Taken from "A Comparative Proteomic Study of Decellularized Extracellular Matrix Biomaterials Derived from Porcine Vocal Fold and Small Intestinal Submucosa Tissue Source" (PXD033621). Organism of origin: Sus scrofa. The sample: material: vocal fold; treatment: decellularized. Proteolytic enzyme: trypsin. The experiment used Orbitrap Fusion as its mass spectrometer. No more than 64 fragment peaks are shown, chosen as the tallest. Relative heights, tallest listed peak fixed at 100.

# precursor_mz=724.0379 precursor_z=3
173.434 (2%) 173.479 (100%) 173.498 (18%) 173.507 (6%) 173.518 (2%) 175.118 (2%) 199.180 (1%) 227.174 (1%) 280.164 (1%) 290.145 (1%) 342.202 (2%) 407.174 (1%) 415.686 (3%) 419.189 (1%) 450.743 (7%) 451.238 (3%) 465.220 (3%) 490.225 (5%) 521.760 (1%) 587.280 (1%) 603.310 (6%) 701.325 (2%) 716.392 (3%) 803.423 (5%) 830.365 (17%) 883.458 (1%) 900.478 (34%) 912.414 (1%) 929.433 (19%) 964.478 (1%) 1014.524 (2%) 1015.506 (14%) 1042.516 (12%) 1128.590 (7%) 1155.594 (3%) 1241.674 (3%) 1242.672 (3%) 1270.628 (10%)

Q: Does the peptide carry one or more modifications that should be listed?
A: No modification to report.

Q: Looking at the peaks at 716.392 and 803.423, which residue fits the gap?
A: Peak-to-peak difference 87.031; matches serine (S), residue mass 87.032.

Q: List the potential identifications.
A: ARETENEVLLDPSLIAEDR (99%)

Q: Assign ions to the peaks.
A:
175.12 → y1
199.18 → int LL-CO
227.17 → int LL
290.15 → y2
342.20 → int EVL
407.17 → b7-NH3²⁺
415.69 → b7²⁺
419.19 → y3
450.74 → y8²⁺
465.22 → b8²⁺
490.23 → y4
521.76 → b9²⁺
587.28 → b5
603.31 → y5
701.33 → b6
716.39 → y6
803.42 → y7
830.37 → b7
883.46 → y8-NH3
900.48 → y8
912.41 → b8-NH3
929.43 → b8
1014.52 → a9
1015.51 → y9
1042.52 → b9
1128.59 → y10
1155.59 → b10
1241.67 → y11
1242.67 → y11 13C
1270.63 → b11